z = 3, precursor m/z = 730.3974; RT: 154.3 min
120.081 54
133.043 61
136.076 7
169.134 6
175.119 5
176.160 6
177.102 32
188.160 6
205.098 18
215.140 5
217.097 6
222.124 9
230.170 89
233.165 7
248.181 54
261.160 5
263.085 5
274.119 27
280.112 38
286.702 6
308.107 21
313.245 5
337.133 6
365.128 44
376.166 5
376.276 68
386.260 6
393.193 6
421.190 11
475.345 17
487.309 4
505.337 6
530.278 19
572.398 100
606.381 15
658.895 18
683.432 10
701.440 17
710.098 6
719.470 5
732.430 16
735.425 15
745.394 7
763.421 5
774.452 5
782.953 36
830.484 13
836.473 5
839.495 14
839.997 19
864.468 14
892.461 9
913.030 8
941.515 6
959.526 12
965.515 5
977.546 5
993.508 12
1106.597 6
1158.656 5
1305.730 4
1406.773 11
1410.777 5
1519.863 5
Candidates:
* GFC(cam)FITFK(tmt)EEEPVK(tmt) | high
Calculated mass: 2188.1644 Da
Matched intensity: 75%
Cleavages seen: 12 of 13
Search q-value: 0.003
Protein match: Heterogeneous nuclear ribonucleoprotein D0 (HNRNPD, Q14103)
Position in protein: 224-237
Residues whose order the peaks leave open: G1-F2
Fragment assignments:
- y1 +K(tmt), 376.276
- y2 +V, 475.345
- y3 +P, 572.398
- y3(2+), 286.702
- y4 +E, 701.440
- y5 +E, 830.484
- y6 +E, 959.526
- y7(2+) +K(tmt), 658.895
- y8(2+) +F, 732.430
- y9(2+) +T, 782.953
- y10(2+) +I, 839.495
- y11(2+) +F, 913.030
- b2 +GF, 205.098
- b3 +C(cam), 365.128
- y4-18, 683.432
- y6-18, 941.515
- a2, 177.102
- a3, 337.133
- internal IT, 215.140
- internal FI-28, 233.165
- internal FI, 261.160
- internal FC(cam)-28, 280.112
- internal FC(cam), 308.107
- internal C(cam)FI, 421.190
- internal K(tmt)E, 487.309
- internal FK(tmt), 505.337
- internal TFK(tmt), 606.381
- internal ITFK(tmt), 719.470
- internal TFK(tmt)E, 735.425
- internal K(tmt)EEE, 745.394
- internal FK(tmt)EE, 763.421
- Imm-F, 120.081
- Imm-C(cam), 133.043
- intact tag, 230.170
- y10(2+) isotope, 839.997

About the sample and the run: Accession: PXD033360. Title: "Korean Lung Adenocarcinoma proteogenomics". Origin (species): Homo sapiens. Experimental condition: material: lung tissue; clinical group: never-smoker lung adenocarcinoma without EGFR or ALK alteration; extract: tryptic peptides, high-pH reversed-phase fraction, global proteome; fraction: 23. Protein cleavage by trypsin. The measurements used Q Exactive as the mass spectrometer and HCD for fragmentation.